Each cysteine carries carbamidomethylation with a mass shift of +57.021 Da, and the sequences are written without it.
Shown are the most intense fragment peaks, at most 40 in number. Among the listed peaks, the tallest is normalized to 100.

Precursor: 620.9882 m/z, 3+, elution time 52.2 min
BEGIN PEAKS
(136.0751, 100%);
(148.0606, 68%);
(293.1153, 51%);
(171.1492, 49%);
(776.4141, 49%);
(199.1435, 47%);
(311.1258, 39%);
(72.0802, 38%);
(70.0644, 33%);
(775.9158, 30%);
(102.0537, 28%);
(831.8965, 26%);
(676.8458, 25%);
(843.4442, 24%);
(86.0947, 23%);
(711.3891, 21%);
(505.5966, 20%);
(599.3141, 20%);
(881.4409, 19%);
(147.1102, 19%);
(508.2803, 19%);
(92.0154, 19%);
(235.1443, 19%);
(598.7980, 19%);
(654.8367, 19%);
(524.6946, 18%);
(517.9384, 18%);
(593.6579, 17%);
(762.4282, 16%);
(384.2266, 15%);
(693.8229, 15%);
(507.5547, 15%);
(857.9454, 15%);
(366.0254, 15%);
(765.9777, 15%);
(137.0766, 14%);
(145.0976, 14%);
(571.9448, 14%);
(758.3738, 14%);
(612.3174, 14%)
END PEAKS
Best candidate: VVYDVTHKPPATIEYE (confidence 90%)
Modifications: none
Chemical formula: C86H129N19O27
Theoretical neutral mass: 1859.9305 Da
Error: +6.6 ppm
Explained intensity: 60%
Cleavages seen: 5 of 15
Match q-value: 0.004
Species: Haloferax mediterranei
Order taken from the database: Y3-I13
What each peak is:
m/z 70.0644: immonium P
m/z 72.0802: immonium V
m/z 86.0947: immonium L/I
m/z 102.0537: immonium E
m/z 136.0751: immonium Y
m/z 137.0766: immonium Y iso1
m/z 148.0606: y_1
m/z 171.1492: a_2
m/z 199.1435: b_2
m/z 293.1153: y_2-H2O
m/z 311.1258: y_2
m/z 711.3891: b_13(2+)
m/z 775.9158: b_14(2+)
m/z 776.4141: b_14(2+) iso1
m/z 831.8965: y_14(2+)
m/z 881.4409: y_15(2+)

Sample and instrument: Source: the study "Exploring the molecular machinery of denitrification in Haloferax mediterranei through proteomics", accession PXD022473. Source species: Haloferax mediterranei ATCC 33500. Recorded for this sample: strain: R-4 (ATCC 33500); material: membrane fraction (detergent micelles); genotype: wild type; treatment: anaerobic with 50 mM nitrate (denitrifying); time: 6 days anaerobic incubation; medium: 20% salt water with 0.5% yeast extract; extract: Triton X-100 solubilised membrane proteins; method: reversed-phase peptide LC, positive ESI QTOF, Auto MS/MS. Protein digestion was performed with trypsin. For these spectra the fragmentation method was CID.